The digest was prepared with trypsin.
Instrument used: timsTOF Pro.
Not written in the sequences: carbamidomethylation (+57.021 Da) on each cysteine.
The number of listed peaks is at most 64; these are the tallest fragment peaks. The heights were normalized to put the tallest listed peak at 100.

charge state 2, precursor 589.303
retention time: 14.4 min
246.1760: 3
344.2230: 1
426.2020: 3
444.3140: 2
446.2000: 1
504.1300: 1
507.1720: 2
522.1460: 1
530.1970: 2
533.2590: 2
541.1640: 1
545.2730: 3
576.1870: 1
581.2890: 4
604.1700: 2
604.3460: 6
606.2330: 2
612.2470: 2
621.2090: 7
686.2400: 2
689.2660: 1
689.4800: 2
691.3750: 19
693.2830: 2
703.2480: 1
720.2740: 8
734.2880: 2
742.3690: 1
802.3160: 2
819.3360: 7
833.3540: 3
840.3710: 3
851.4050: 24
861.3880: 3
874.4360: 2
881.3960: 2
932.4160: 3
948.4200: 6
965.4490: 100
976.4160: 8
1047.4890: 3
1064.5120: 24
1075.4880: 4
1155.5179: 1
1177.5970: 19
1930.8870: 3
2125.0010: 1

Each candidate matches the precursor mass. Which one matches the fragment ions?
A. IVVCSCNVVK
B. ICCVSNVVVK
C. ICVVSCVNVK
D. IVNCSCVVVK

Final answer: D, IVNCSCVVVK.

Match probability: 0.99
Ion assignments:
mz,ion
965.45,y8
851.41,y7
1064.51,y9
691.38,y6
1177.60,precursor
948.42,y8-NH3
604.35,y5
1047.49,y9-NH3
932.42,b8
246.18,y2
426.20,y7^2
833.35,b7
444.31,y4
734.29,b6
446.20,int(SCVV)